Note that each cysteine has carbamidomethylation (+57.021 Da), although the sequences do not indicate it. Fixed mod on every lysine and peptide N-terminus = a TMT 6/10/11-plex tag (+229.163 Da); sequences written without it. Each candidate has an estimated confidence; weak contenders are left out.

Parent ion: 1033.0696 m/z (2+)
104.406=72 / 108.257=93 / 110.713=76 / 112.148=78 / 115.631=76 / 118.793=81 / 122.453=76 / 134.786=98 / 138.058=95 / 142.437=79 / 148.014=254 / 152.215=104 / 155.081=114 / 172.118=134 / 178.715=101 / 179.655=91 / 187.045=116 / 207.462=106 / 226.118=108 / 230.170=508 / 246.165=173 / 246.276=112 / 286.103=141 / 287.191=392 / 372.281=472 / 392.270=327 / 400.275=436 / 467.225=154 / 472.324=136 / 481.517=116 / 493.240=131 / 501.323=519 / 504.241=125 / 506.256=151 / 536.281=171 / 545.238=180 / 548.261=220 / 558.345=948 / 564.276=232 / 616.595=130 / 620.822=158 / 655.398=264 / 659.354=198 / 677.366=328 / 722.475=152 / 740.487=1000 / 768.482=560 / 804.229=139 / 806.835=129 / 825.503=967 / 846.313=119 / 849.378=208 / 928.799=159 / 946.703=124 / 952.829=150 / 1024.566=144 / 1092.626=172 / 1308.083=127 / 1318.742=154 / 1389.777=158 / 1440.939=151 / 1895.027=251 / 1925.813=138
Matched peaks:
- 620.822: y11^2
- 287.191: b1 +G
- 400.275: b2 +L
- 501.323: b3 +T
- 558.345: b4 +G
- 655.398: b5 +P
- 768.482: b6 +I
- 825.503: b7 +G
- 1092.626: b10 +PP[Oxidation]G
- 372.281: a2
- 740.487: a6
- 1024.566: prec-17^2
- 286.103: P[Oxidation]GD internal
- 230.170: whole tag
Assignment: GLTGPIGPP[Oxidation]GP[Oxidation]AGAP[Oxidation]GDK
Reliability: 35%
Other contenders: none close
Neutral mass: 2064.125 Da

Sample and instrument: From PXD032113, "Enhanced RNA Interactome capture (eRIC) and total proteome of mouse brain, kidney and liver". Organism of origin: Mus musculus. Peptides were produced with trypsin as the protease. The instrument used was Orbitrap Fusion Lumos.